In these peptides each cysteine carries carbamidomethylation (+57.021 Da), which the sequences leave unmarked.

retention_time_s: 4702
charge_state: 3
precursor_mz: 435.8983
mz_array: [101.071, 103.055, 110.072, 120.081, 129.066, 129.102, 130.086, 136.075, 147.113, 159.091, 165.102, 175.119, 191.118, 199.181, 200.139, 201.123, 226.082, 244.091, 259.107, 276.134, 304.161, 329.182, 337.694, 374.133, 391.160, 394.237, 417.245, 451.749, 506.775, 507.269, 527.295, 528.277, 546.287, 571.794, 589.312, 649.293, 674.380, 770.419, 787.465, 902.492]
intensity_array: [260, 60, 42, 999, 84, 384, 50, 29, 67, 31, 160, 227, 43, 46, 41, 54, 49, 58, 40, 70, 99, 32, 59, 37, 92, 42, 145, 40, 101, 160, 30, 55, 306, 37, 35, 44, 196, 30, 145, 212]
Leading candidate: GAFQDLKELER
Certainty: 80%
Alternative assignments: GAFQDLKQ[Deamidated]LER (10%)
Another sequence also explains some of the peaks.
Neutral mass: 1304.673 Da
Assigned peaks, assuming the first: [(175.119, "y1 +R"), (304.161, "y2 +E"), (417.245, "y3 +L"), (546.287, "y4 +E"), (674.380, "y5 +K"), (337.694, "y5^2"), (787.465, "y6 +L"), (394.237, "y6^2"), (902.492, "y7 +D"), (451.749, "y7^2"), (589.312, "y9^2 +FQ"), (129.066, "b2 +GA"), (276.134, "b3 +F"), (528.277, "y4-H2O"), (329.182, "y5-NH3^2"), (506.775, "y8-H2O^2"), (507.269, "y8-NH3^2"), (101.071, "a2"), (244.091, "internal QD"), (391.160, "internal FQD"), (120.081, "imm. F")]

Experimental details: The sample was taken from Homo sapiens. Sample details: material: fibroblast cells; treatment: interleukin 1-beta; extract: nuclear protein fraction; method: data-dependent LC-MS/MS, Q Exactive, label-free. Proteins were subjected to digestion with trypsin. Fragmentation = HCD.